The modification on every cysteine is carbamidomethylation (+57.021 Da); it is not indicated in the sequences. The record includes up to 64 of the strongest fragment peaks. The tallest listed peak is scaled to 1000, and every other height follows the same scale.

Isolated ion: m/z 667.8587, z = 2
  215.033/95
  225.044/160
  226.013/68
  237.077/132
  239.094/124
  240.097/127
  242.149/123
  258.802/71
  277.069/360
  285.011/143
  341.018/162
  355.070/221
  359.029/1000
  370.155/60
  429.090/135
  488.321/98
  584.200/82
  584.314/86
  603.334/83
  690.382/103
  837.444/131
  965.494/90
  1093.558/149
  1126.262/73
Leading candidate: IQQQFSDLK(lac)R
Estimated confidence: 0.85
Modifications: lactylation on K9
Formula: C58H95N17O19
Theoretical neutral mass: 1333.6990 Da
Source protein: Pre-mRNA-processing factor 6 (PRPF6, O94906)
Protein's organism: Homo sapiens
Fragment assignments:
  488.321 y3
  603.334 y4
  690.382 y5
  837.444 y6
  965.494 y7
  1093.558 y8
  242.149 b2

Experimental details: The sample comes from Homo sapiens. The sample: strain: HepG2; material: cells; health: hepatoblastoma; genotype: wild type; extract: lysine lactylation peptide enrichment (pan anti-Kla). Digestion was done with trypsin. Recorded with HCD fragmentation (instrument: Q Exactive HF).